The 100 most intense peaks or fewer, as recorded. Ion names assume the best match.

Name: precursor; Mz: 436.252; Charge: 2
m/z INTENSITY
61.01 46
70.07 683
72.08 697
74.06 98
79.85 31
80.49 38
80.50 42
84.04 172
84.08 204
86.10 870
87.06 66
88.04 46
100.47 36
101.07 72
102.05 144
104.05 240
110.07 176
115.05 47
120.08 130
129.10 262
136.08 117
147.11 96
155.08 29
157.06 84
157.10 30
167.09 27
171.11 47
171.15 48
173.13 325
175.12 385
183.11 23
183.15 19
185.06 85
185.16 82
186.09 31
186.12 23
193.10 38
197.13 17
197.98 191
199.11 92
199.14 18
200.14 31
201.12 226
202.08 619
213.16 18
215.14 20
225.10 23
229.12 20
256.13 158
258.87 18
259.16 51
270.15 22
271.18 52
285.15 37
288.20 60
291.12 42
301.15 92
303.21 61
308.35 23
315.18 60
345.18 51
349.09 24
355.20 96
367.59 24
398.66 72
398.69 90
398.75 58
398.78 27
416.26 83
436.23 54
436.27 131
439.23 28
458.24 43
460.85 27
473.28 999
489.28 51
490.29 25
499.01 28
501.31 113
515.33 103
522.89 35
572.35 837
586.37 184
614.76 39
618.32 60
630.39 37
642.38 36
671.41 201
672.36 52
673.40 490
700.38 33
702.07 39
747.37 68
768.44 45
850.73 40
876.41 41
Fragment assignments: 70.07 [immonium P]; 72.08 [immonium V]; 74.06 [a1]; 84.04 [immonium Q-NH3]; 86.10 [immonium L/I]; 101.07 [immonium Q]; 171.11 [a2]; 175.12 [y1]; 199.11 [b2]; 256.13 [int PSA]; 271.18 [y2-NH3]; 288.20 [y2]; 355.20 [int PSAV]; 416.26 [y3]; 515.33 [y4]; 586.37 [y5]; 673.40 [y6]
Rank 1: TPSAVQLR (prob. 0.99)
Mods: none
Calculated monoisotopic mass: 870.4923 Da
Explained intensity: 36%
Bond coverage: 6 of 7
Source protein: Adducin related protein (G4V7X9)
Neutral mass: 870.489 Da

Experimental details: Sample species: Schistosoma mansoni. The sample: material: esophageal fragment of adult worm; time: adult, 45 days after mouse infection. Proteolysis was carried out with trypsin. The peptides were measured on Q Exactive HF.